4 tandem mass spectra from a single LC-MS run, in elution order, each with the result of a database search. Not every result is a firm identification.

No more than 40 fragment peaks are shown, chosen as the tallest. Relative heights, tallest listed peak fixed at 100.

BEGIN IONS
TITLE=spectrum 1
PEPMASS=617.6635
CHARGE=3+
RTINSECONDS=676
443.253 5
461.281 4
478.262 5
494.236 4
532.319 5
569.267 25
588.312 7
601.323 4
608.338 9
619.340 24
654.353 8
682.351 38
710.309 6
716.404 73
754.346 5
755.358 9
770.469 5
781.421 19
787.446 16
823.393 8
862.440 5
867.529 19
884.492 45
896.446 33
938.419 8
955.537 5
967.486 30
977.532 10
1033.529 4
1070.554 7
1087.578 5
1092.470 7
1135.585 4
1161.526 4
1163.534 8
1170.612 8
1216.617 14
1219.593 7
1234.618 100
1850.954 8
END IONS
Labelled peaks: 461.281 [y4], 532.319 [y5 +A], 619.340 [y6 +S], 716.404 [y7 +P], 787.446 [y8 +A], 884.492 [y9 +P], 955.537 [y10 +A], 478.262 [y10++], 1070.554 [y11 +D], 569.267 [b7], 682.351 [b8 +L], 781.421 [b9 +V], 896.446 [b10 +D], 967.486 [b11 +A], 1135.585 [b13 +PA], 494.236 [b6-H2O], 654.353 [a8]
Assignment: QT(-h2o)AASAGLVDAPAPSAASRK (45%); alternatively QTAAS(-h2o)AGLVDAPAPSAASRK (30%); alternatively QTAASAGLVD(-h2o)APAPSAASRK (10%)

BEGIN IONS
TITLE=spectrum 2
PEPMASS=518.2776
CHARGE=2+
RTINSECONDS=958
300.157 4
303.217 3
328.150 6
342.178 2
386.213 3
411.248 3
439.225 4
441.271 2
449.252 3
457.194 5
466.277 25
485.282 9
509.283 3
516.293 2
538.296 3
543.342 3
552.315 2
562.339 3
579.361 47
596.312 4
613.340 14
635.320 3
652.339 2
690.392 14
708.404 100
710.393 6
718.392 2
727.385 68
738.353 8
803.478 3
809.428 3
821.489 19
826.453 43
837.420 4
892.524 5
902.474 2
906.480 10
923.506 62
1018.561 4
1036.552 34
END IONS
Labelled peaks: 303.217 [y2 +KR], 466.277 [y3 +Y], 579.361 [y4 +I], 708.404 [y5 +E], 821.489 [y6 +L], 411.248 [y6++], 892.524 [y7 +A], 328.150 [b3 +(fo)-DAL], 457.194 [b4 +E], 449.252 [y3-NH3], 562.339 [y4-NH3], 690.392 [y5-H2O], 803.478 [y6-H2O], 300.157 [a3]
Assignment: (fo)-DALEIYKR (85%)
PTMs: formylation on the N-terminus; Elemental formula: C46H74N12O15; Calculated mass: 1034.5397 Da; Share of listed intensity explained: 44%

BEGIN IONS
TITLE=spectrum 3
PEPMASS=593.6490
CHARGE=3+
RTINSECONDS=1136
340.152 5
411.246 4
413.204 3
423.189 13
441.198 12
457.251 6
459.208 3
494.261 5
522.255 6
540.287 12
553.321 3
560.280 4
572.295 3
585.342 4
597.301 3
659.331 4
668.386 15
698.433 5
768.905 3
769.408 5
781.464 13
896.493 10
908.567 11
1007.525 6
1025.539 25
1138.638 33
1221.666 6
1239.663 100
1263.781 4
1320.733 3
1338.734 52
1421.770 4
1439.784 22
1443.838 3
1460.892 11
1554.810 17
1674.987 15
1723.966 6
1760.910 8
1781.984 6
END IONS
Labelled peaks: 411.246 [y3 +HVR], 540.287 [y4 +E], 668.386 [y5 +K], 781.464 [y6 +I], 896.493 [y7 +D], 1025.539 [y8 +E], 1138.638 [y9 +L], 1338.734 [y11 +VT], 1439.784 [y12 +T], 768.905 [y13++ +D(-h2o)], 340.152 [b3 +ELD(-h2o)], 441.198 [b4 +T], 1239.663 [b11], 1007.525 [y8-H2O], 1221.666 [y10-H2O], 1320.733 [y11-H2O], 1421.770 [y12-H2O], 423.189 [b4-H2O], 522.255 [b5-H2O], 413.204 [a4], 459.208 [internal TLED], 769.408 [y13++ M+1]
Assignment: ELD(-h2o)TVTLEDIKEHVR (45%); alternatively ELDT(-h2o)VTLEDIKEHVR (35%)

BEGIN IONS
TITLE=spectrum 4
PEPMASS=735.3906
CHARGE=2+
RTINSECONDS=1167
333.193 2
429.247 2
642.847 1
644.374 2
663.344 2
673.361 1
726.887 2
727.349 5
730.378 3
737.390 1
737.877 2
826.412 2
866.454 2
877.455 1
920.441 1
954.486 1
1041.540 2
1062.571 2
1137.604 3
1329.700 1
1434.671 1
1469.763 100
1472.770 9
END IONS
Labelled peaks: 429.247 [y4], 663.344 [y6 +FS], 826.412 [y7 +Y], 1137.604 [y10 +PTI], 642.847 [y11++ +F], 333.193 [b3 +KGF], 644.374 [b6 +PTI], 1041.540 [b9 +YFS], 726.887 [precursor-NH3++]
Assignment: KGFPTIYFSPANK (90%)
PTMs: none; Elemental formula: C71H104N16O18; Calculated mass: 1468.7715 Da; Share of listed intensity explained: 12%; Cleavage: one end was not made by the enzyme

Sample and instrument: Sample source (organism): Mus musculus. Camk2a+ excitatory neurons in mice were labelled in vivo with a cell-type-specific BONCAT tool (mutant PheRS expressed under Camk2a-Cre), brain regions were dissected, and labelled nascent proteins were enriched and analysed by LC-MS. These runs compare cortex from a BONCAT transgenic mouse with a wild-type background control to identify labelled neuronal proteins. Experimental condition: extract: BONCAT-labelled protein enrichment (DBCO beads). Cleavage enzyme: trypsin. Acquisition instrument: timsTOF Pro.